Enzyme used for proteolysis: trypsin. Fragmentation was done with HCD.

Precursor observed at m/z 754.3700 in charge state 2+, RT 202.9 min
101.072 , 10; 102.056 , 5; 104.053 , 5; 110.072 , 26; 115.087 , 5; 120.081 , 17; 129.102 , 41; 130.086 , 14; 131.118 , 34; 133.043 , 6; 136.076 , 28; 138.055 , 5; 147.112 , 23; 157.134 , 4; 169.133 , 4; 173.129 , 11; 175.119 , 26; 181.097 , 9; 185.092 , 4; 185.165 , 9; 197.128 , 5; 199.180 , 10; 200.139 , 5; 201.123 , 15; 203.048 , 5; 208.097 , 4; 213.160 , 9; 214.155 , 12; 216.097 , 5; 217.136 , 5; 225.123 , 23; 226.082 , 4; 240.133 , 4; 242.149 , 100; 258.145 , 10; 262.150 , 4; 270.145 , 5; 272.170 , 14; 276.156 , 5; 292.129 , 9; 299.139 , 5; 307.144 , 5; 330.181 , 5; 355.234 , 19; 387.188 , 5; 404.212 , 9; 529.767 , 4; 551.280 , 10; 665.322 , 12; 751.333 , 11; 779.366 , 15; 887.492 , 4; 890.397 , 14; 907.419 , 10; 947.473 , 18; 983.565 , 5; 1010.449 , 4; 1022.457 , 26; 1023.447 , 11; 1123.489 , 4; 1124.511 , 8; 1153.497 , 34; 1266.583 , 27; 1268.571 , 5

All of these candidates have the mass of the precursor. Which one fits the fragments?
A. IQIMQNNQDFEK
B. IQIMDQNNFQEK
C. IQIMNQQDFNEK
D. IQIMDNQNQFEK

Result: B, IQIMDQNNFQEK.

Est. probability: 0.90
Assignments: imm. Q (101.072), imm. E (102.056), imm. M (104.053), imm. F (120.081), y1-H2O (129.102), y1-NH3 (130.086), y1 (147.112), a2 (214.155), b2-NH3 (225.123), b2 (242.149), y2-H2O (258.145), y2 (276.156), b3 (355.234), y3-NH3 (387.188), y3 (404.212), y4 (551.280), y5 (665.322), y6 (779.366), y7-NH3 (890.397), y7 (907.419), y8 (1022.457), y9 (1153.497), y10 (1266.583)